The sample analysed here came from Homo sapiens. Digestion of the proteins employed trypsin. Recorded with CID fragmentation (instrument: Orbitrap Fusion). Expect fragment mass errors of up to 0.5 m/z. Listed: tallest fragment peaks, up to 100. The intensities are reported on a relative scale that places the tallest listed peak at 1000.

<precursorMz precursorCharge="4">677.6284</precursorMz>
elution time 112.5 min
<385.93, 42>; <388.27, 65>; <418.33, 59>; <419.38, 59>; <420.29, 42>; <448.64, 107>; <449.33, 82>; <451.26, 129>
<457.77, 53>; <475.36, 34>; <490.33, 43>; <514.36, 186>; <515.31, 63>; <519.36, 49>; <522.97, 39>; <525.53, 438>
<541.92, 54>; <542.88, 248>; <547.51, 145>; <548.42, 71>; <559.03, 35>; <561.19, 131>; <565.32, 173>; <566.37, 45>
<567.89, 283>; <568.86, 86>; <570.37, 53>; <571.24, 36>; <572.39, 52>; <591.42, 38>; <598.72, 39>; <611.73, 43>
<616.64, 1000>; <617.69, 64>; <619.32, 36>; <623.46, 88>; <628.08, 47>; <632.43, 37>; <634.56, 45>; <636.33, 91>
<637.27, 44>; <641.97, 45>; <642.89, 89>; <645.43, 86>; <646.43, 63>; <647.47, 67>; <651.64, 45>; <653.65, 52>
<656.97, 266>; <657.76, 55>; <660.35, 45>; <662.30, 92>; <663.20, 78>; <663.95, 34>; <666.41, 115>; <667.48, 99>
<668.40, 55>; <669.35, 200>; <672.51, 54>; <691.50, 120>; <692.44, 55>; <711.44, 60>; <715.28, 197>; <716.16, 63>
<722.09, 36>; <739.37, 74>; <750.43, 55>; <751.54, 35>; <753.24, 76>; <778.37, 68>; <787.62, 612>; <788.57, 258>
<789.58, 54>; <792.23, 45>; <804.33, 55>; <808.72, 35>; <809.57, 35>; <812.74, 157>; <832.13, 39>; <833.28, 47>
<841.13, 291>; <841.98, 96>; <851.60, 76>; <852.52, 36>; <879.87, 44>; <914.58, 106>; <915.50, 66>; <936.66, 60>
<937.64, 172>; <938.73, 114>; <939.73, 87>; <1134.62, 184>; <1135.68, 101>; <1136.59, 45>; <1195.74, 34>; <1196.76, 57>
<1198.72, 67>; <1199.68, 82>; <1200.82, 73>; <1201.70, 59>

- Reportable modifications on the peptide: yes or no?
  Yes, a TMTpro tag on the N-terminus, a TMTpro tag on K11 and a TMTpro tag on K19.

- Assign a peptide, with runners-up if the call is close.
  1. [+304.2071]-GGGFFSGLGGK[+304.2071]PSQDAANK[+304.2071], probability 0.99

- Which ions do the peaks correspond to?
  451.26  y1
565.32  y2
636.33  y3
1134.62  y8
567.89  y8 2+
812.74  y10 2+
841.13  y11 2+
561.19  y11 3+
419.38  b2
623.46  b4
914.58  b7
542.88  b9 2+
787.62  b11 2+
566.37  y2 isotope
637.27  y3 isotope
915.50  b7 isotope
1135.68  y8 isotope

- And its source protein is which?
  Nuclear pore complex protein Nup214 (NUP214, P35658), residues 1882 to 1900.

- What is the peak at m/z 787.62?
  That peak, m/z 787.62, is b11 2+: the first 11 residues (GGGFFSGLGGK), charge 2+.

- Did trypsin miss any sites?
  No.